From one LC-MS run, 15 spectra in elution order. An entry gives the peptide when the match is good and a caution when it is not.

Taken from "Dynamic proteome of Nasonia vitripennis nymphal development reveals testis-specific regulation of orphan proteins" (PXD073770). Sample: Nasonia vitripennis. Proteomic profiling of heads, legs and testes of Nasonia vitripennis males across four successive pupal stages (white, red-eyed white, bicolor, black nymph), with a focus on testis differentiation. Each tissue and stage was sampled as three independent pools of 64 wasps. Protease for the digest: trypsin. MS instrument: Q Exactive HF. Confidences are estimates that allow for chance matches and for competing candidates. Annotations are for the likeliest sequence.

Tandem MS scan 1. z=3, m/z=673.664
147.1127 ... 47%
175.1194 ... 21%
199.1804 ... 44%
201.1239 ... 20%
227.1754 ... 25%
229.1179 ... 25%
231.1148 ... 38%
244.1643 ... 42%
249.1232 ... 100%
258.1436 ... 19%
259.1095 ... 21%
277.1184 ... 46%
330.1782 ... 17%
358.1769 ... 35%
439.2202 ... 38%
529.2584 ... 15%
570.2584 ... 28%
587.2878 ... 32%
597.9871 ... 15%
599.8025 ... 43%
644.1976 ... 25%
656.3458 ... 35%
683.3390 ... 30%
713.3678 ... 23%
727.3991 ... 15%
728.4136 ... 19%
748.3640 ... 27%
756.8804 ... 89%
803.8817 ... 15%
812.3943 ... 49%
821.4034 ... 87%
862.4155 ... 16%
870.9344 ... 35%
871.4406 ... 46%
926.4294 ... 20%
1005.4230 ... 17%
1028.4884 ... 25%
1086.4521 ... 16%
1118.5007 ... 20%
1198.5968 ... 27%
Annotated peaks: 147.1127 (y1), 1028.4884 (y8), 1198.5968 (y10), 599.8025 (y10^2+), 656.3458 (y11^2+), 713.3678 (y12^2+), 756.8804 (y13^2+), 821.4034 (y14^2+), 870.9344 (y15^2+), 277.1184 (b2), 748.3640 (y13-NH3^2+), 812.3943 (y14-H2O^2+), 862.4155 (y15-NH3^2+), 259.1095 (b2-H2O), 358.1769 (b3-H2O), 249.1232 (a2), 201.1239 (int. VE-CO), 229.1179 (int. VE), 871.4406 (y15^2+ isotope)
Likeliest peptide: EFVESNLGLNHEQNMKK as its M+2 isotope [very high, 99%]
Neutral mass: 2017.970 Da (M+2 peak) | Order not shown by the fragments: E1-F2, G8-L9, N10-K16

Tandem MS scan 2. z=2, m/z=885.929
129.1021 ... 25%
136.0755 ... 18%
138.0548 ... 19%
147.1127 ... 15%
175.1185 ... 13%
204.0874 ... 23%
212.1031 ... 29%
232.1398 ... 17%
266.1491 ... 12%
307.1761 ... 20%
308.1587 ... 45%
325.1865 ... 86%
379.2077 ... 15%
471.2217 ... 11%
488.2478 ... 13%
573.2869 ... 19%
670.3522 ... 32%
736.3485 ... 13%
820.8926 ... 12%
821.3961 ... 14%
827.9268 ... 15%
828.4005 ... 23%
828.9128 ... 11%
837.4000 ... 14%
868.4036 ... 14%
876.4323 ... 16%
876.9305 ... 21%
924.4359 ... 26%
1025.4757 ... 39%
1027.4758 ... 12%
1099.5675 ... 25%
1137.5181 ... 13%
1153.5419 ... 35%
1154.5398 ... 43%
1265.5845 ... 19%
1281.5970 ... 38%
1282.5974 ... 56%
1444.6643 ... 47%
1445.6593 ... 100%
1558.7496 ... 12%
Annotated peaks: 175.1185 (y1), 232.1398 (y2), 379.2077 (y3), 573.2869 (y5), 736.3485 (y6), 837.4000 (y7), 924.4359 (y8), 1025.4757 (y9), 1153.5419 (y10), 1281.5970 (y11), 1444.6643 (y12), 212.1031 (b2), 325.1865 (b3), 488.2478 (b4), 307.1761 (b3-H2O), 308.1587 (b3-NH3), 471.2217 (b4-NH3), 136.0755 (imm. Y), 1154.5398 (y10 isotope), 1282.5974 (y11 isotope), 1445.6593 (y12 isotope)
Likeliest peptide: NPIYQQTSTYGHFGR as its M+2 isotope [very high, 98%]
Neutral mass: 1769.843 Da (M+2 peak) | Order not shown by the fragments: N1-P2, G11-H12

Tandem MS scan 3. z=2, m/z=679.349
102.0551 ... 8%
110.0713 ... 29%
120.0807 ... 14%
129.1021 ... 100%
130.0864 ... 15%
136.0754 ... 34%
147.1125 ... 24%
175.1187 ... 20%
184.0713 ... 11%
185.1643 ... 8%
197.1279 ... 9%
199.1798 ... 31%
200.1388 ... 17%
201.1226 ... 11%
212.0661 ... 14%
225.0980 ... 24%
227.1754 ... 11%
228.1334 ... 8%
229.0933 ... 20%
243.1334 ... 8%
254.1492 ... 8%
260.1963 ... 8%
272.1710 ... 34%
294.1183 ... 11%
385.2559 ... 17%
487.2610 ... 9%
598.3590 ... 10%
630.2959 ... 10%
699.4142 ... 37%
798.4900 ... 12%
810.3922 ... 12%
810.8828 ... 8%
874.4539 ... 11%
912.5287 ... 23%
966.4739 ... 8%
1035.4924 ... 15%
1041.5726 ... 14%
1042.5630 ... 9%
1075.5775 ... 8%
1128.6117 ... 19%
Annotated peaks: 175.1187 (y1), 272.1710 (y2), 385.2559 (y3), 598.3590 (y5), 699.4142 (y6), 798.4900 (y7), 912.5287 (y8), 1041.5726 (y9), 1128.6117 (y10), 229.0933 (b2), 212.0661 (b2-NH3), 102.0551 (imm. E)
Likeliest peptide: NNSENVTNVLPR as its M+1 isotope [very high, 99%]
Neutral mass: 1356.683 Da (M+1 peak) | Order not shown by the fragments: N8-V9

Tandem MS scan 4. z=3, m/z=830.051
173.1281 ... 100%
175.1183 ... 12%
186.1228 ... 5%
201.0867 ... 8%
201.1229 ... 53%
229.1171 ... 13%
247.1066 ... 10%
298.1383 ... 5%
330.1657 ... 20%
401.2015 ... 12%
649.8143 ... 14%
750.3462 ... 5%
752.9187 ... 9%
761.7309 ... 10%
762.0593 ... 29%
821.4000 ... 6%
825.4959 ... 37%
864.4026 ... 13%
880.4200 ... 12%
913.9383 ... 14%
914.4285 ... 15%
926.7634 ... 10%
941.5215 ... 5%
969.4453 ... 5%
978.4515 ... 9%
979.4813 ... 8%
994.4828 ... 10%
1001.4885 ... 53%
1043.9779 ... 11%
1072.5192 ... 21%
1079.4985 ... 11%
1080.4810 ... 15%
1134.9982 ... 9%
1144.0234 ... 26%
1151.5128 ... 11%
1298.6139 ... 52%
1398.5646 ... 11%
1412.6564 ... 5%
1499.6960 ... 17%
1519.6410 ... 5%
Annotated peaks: 1001.4885 (y9), 1072.5192 (y10), 1298.6139 (y12), 649.8143 (y12^2+), 1412.6564 (y13), 1499.6960 (y14), 750.3462 (y14^2+), 864.4026 (y16^2+), 913.9383 (y17^2+), 978.4515 (y18^2+), 1043.9779 (y19^2+), 1079.4985 (y20^2+), 1144.0234 (y21^2+), 201.1229 (b2), 330.1657 (b3), 401.2015 (b4), 969.4453 (y18-H2O^2+), 1134.9982 (y21-H2O^2+), 173.1281 (a2), 201.0867 (int. EA), 229.1171 (int. VE), 298.1383 (int. PEA)
Likeliest peptide: TVEAMEVEVSNPEAPNGEEAEKK as its M+1 isotope [high, 90%]
Neutral mass: 2487.131 Da (M+1 peak) | Order not shown by the fragments: T1-V2, E8-V9, P12-E13, P15-K23

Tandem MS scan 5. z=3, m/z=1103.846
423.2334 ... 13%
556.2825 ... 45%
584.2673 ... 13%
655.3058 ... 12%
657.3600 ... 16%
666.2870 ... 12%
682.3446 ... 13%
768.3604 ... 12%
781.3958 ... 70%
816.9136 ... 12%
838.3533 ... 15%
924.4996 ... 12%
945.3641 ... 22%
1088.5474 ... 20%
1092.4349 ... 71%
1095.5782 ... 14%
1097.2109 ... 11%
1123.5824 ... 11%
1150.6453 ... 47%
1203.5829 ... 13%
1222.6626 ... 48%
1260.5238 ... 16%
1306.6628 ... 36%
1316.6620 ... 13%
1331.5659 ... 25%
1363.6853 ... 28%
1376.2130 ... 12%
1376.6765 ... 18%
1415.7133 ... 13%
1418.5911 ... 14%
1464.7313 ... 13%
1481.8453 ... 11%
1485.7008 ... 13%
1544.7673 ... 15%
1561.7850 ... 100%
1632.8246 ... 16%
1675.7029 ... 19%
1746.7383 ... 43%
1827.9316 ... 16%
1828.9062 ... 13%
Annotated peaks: 924.4996 (y8), 1095.5782 (y10), 1306.6628 (y12), 1363.6853 (y13), 682.3446 (y13^2+), 1464.7313 (y14), 1561.7850 (y15), 781.3958 (y15^2+), 1632.8246 (y16), 816.9136 (y16^2+), 945.3641 (b7), 1092.4349 (b8), 1260.5238 (b10), 1331.5659 (b11), 666.2870 (b11^2+), 1418.5911 (b12), 1675.7029 (b14), 838.3533 (b14^2+), 1746.7383 (b15), 1544.7673 (y15-NH3), 1485.7008 (y28-NH3^2+), 584.2673 (int. PAASQE)
Likeliest peptide: C[Carbamidomethyl]C[Carbamidomethyl]NHPYLFPAASQEAPTGPNGNYETSALIK as its M+2 isotope [high, 90%]
Neutral mass: 3308.516 Da (M+2 peak) | Order not shown by the fragments: C1-L7, P9-A10, Q13-E14, P19-N20, G21-N22, Y23-K30

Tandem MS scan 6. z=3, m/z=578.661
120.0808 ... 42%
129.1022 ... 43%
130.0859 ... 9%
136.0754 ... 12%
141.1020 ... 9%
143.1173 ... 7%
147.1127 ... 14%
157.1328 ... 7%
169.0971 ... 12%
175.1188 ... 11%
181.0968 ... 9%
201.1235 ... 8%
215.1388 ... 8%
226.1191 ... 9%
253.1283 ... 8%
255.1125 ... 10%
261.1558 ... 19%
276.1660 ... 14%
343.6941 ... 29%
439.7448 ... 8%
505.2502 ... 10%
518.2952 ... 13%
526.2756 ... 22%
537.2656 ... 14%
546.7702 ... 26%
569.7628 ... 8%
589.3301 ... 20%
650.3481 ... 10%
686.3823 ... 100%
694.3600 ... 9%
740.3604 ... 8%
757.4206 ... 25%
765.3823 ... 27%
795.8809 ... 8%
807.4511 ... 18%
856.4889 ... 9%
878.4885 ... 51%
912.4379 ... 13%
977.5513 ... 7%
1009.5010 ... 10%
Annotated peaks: 175.1188 (y1), 276.1660 (y2), 518.2952 (y4), 589.3301 (y5), 686.3823 (y6), 343.6941 (y6^2+), 757.4206 (y7), 856.4889 (y8), 526.2756 (b5), 694.3600 (b7), 807.4511 (b8), 878.4885 (b9), 439.7448 (b9^2+), 977.5513 (b10), 141.1020 (int. AP-CO), 169.0971 (int. AP), 120.0808 (imm. F)
Likeliest peptide: GFLHAPALAVAPAIETR [very high, 99%]
Neutral mass: 1732.961 Da | Order not shown by the fragments: G1-A5, P6-A7, I14-E15

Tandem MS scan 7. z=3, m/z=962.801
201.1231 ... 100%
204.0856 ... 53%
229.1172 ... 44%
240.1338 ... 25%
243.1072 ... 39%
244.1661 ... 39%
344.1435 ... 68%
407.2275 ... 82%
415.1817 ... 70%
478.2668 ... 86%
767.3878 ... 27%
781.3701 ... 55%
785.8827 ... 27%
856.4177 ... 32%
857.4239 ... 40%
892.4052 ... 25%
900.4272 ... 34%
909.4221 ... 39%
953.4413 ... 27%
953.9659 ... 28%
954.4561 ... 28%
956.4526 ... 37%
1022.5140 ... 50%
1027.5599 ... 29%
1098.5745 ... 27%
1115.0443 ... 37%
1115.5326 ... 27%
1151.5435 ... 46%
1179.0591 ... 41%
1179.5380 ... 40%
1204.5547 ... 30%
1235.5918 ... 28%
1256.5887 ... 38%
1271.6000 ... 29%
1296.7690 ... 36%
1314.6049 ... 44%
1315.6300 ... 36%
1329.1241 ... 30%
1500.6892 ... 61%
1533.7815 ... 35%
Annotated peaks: 407.2275 (y3), 478.2668 (y4), 781.3701 (y7), 909.4221 (y8), 1022.5140 (y9), 1151.5435 (y10), 1314.6049 (y11), 1500.6892 (y13), 1179.0591 (y20^2+), 1235.5918 (y21^2+), 229.1172 (b2), 344.1435 (b3), 415.1817 (b4), 900.4272 (b8), 1256.5887 (b11), 785.8827 (b14^2+), 892.4052 (y8-NH3), 767.3878 (b7-H2O), 201.1231 (a2), 956.4526 (prec-NH3^3+)
Likeliest peptide: DIDALEKDLNEKGEYELQTSDAPYK as its M+2 isotope [very high, 99%]
Neutral mass: 2885.381 Da (M+2 peak) | Order not shown by the fragments: D1-I2, E6-D8, L9-E11, G13-E14, T19-D21, P23-K25

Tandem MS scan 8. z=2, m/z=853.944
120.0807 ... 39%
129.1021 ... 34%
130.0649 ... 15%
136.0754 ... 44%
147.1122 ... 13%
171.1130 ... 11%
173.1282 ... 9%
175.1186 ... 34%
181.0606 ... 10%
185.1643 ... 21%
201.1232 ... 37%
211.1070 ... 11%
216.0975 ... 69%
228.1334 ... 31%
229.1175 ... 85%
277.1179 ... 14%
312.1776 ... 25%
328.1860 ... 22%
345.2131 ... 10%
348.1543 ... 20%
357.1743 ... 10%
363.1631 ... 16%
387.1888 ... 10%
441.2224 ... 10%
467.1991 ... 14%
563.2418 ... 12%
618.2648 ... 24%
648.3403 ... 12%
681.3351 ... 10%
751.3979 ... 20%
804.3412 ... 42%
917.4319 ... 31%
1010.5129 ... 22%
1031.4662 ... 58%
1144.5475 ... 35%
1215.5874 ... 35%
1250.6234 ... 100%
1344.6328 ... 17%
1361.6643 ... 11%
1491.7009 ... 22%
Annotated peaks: 147.1122 (y1), 751.3979 (y6), 1250.6234 (y11), 229.1175 (b2), 328.1860 (b3), 129.1021 (y1-H2O), 1361.6643 (y12-NH3), 681.3351 (y12-NH3^2+), 211.1070 (b2-H2O), 201.1232 (a2), 357.1743 (int. EVQ), 120.0807 (imm. F)
Likeliest peptide: VEVQPSDTVSQLFEK as its M+1 isotope [moderate, 80%]; else something unlisted [very low, 20%]
Neutral mass: 1705.873 Da (M+1 peak)

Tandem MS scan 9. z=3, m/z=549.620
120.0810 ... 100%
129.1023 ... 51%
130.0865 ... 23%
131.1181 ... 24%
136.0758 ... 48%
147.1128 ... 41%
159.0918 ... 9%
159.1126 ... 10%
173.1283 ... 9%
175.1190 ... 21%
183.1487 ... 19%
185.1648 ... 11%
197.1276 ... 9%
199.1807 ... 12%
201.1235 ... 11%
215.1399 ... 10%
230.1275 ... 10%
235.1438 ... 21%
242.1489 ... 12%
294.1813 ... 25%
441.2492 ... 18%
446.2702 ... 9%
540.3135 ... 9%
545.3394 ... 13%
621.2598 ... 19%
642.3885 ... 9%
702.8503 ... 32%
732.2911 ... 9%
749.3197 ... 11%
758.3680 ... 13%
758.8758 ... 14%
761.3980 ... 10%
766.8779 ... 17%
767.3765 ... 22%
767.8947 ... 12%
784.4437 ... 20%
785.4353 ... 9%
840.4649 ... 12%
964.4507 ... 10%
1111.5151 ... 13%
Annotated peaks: 147.1128 (y1), 294.1813 (y2), 441.2492 (y3), 540.3135 (y4), 784.4437 (y6), 702.8503 (y11^2+), 766.8779 (y12^2+), 242.1489 (b2), 129.1023 (y1-H2O), 130.0865 (y1-NH3), 758.3680 (y12-NH3^2+), 120.0810 (imm. F), 136.0758 (imm. Y), 758.8758 (y12-NH3^2+ isotope), 767.3765 (y12^2+ isotope)
Likeliest peptide: LQGYREDPFVFFK as its M+1 isotope [very high, 99%]
Neutral mass: 1645.838 Da (M+1 peak) | Order not shown by the fragments: G3-D7, P8-F9

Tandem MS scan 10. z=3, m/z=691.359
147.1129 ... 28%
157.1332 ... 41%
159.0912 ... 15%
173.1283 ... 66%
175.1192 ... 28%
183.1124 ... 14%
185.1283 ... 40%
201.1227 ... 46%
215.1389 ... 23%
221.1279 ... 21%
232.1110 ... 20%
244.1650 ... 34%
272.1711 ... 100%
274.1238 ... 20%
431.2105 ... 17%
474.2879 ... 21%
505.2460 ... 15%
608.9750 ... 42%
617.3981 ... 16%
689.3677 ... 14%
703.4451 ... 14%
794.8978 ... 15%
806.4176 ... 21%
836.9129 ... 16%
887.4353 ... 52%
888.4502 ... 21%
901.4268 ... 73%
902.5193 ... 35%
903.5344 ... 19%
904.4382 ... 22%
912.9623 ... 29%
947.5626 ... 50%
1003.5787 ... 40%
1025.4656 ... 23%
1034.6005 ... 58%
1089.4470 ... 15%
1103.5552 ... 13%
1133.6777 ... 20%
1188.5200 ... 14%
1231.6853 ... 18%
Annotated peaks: 175.1192 (y1), 703.4451 (y6), 947.5626 (y8), 474.2879 (y8^2+), 1034.6005 (y9), 1133.6777 (y10), 201.1227 (b2), 183.1124 (b2-H2O), 173.1283 (a2)
Likeliest peptide: VTTDC[Carbamidomethyl]VN[Deamidated]FVSPFSLTVKR as its M+1 isotope [low, 50%]; else VTTDC[Carbamidomethyl]VNFVSPFSLTVKR as its M+2 isotope [low, 40%]
The 1 Da shift has two readings: isotope or deamidation.
Neutral mass: 2071.055 Da (M+1 peak)

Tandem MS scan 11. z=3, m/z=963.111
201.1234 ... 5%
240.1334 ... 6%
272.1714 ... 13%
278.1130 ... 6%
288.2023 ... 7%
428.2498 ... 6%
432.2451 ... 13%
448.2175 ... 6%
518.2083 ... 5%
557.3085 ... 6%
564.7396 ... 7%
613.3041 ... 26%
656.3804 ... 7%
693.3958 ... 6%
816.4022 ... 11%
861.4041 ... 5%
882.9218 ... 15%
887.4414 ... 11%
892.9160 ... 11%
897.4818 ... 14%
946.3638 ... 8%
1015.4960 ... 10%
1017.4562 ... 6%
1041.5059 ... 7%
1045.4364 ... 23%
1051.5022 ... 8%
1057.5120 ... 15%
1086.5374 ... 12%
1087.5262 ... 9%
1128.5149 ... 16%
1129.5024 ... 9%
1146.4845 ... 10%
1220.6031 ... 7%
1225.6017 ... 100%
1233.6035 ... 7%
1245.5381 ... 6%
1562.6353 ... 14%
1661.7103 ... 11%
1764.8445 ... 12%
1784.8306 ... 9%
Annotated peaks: 288.2023 (y2), 693.3958 (y5), 897.4818 (y7), 1057.5120 (y8), 1225.6017 (y10), 613.3041 (y10^2+), 946.3638 (b8), 1045.4364 (b9), 1146.4845 (b10), 1562.6353 (b14), 1661.7103 (b15), 564.7396 (b10-H2O^2+), 201.1234 (int. VT)
Likeliest peptide: YWHADSEGVTVDSDVPAC[Carbamidomethyl]GFYLELR as its M+1 isotope [high, 90%]
Neutral mass: 2886.311 Da (M+1 peak) | Order not shown by the fragments: Y1-G8, V11-D14, P16-A17, G19-F20, Y21-E23, L24-R25

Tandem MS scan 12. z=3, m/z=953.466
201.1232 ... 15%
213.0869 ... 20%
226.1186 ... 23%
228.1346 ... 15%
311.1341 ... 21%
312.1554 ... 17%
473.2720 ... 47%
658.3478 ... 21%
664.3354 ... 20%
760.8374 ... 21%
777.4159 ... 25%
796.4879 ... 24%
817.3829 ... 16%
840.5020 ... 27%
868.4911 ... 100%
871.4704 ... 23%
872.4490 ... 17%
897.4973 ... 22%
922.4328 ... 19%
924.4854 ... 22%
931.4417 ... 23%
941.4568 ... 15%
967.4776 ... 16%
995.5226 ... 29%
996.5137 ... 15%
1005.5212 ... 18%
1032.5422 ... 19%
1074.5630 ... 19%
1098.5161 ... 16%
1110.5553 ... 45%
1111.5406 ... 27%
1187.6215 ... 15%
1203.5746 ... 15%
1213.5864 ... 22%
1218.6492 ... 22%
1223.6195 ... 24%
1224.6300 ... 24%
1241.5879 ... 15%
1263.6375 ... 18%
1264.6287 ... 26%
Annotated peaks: 664.3354 (y6), 777.4159 (y7), 924.4854 (y8), 995.5226 (y9), 1110.5553 (y10), 1223.6195 (y11), 1213.5864 (y21^2+), 760.8374 (b13^2+), 817.3829 (b14^2+), 931.4417 (b16^2+), 213.0869 (b2-H2O), 312.1554 (b3-H2O), 922.4328 (b16-H2O^2+), 1224.6300 (y11 isotope)
Likeliest peptide: ETVTSEERKEESDLLDAFIATDVMK as its M+2 isotope [high, 90%]
Neutral mass: 2857.376 Da (M+2 peak) | Order not shown by the fragments: E1-T4, S5-D13, A20-K25

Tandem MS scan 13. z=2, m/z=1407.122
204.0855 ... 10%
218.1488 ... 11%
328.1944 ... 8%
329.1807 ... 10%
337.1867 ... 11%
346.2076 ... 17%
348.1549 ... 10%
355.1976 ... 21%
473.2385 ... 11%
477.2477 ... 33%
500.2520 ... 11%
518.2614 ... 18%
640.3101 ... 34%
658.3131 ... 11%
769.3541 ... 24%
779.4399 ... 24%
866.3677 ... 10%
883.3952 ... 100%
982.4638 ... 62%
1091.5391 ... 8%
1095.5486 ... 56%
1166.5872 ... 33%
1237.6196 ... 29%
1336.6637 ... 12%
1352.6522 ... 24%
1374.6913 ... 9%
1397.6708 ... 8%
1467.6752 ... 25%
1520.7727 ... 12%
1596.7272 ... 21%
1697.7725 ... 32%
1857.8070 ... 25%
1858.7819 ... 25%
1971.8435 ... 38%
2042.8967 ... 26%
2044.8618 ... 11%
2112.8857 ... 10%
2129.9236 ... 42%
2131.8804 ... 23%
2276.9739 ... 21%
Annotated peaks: 218.1488 (y2), 346.2076 (y3), 477.2477 (y4), 640.3101 (y5), 769.3541 (y6), 883.3952 (y7), 982.4638 (y8), 1095.5486 (y9), 1166.5872 (y10), 1237.6196 (y11), 1352.6522 (y12), 1467.6752 (y13), 1596.7272 (y14), 1697.7725 (y15), 1857.8070 (y16), 1971.8435 (y17), 2042.8967 (y18), 2129.9236 (y19), 2276.9739 (y20), 329.1807 (y3-NH3), 866.3677 (y7-NH3), 2112.8857 (y19-NH3), 355.1976 (b4-H2O), 518.2614 (b5-H2O)
Likeliest peptide: GITTYFSANC[Carbamidomethyl]TEDDAALVNEYMQAK as its M+1 isotope [very high, 99%]
Neutral mass: 2812.229 Da (M+1 peak) | Order not shown by the fragments: G1-Y5, A24-K25

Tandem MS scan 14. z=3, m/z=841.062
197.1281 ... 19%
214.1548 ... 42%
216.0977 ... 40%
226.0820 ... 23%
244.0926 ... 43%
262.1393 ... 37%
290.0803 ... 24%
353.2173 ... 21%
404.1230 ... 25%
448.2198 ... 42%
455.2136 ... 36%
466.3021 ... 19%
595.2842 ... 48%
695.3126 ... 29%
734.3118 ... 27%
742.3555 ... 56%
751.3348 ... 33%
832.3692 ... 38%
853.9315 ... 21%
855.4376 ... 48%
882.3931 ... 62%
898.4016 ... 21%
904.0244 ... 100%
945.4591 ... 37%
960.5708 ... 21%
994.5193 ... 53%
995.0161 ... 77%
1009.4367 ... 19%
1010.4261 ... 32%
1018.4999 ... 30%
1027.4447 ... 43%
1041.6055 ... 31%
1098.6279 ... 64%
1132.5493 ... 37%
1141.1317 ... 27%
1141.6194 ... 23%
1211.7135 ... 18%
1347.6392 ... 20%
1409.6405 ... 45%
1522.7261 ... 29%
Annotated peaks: 695.3126 (y6), 832.3692 (y7), 945.4591 (y8), 1409.6405 (y12), 1522.7261 (y13), 853.9315 (y15^2+), 994.5193 (y18^2+), 244.0926 (b2), 404.1230 (b3), 595.2842 (y10-H2O^2+), 226.0820 (b2-H2O), 216.0977 (a2), 353.2173 (int. PALA), 466.3021 (int. PALAL), 995.0161 (y18^2+ isotope)
Likeliest peptide: NEC[Carbamidomethyl]EPALALLSDYVLHSSNTMR as its M+1 isotope [high, 90%]
Neutral mass: 2520.164 Da (M+1 peak) | Order not shown by the fragments: N1-E2, P5-L7, A8-L9, S11-V14, S17-R22
Looks chimeric with: QHNLEEFEFSQNYLFFWDK (3+, m/z 841.05): 262.1393 (y2), 448.2198 (y3), 742.3555 (y5), 751.3348 (b6), 855.4376 (y6), 898.4016 (b7), 1018.4999 (y7), 1027.4447 (b8), 1132.5493 (y8), 1347.6392 (y10)

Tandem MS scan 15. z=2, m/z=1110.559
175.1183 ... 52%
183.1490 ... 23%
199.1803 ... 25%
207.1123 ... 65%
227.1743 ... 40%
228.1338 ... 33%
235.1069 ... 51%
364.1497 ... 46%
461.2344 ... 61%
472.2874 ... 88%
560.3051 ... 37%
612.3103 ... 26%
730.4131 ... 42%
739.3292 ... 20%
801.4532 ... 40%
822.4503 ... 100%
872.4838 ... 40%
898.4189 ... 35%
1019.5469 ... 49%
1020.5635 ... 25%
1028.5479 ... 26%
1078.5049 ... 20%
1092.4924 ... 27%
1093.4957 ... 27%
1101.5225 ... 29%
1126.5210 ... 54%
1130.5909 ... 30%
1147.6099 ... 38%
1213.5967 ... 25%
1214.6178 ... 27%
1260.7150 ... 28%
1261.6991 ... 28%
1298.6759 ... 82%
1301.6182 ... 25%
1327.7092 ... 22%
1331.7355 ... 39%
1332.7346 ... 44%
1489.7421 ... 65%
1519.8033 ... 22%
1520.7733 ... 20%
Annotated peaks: 461.2344 (y4), 560.3051 (y5), 730.4131 (y7), 801.4532 (y8), 872.4838 (y9), 1019.5469 (y10), 1147.6099 (y11), 1260.7150 (y12), 1331.7355 (y13), 1519.8033 (y15), 228.1338 (b3), 1130.5909 (y11-NH3), 739.3292 (b8-H2O), 1101.5225 (prec-NH3^2+), 1332.7346 (y13 isotope)
Likeliest peptide: GLGLDEN[Deamidated]GMAIQFAAGLVGQEK as its M+1 isotope [moderate, 80%]; else GLGLDENGMAIQFAAGLVGQEK as its M+2 isotope [very low, 5%]
The 1 Da shift has two readings: isotope or deamidation.
Neutral mass: 2219.103 Da (M+1 peak)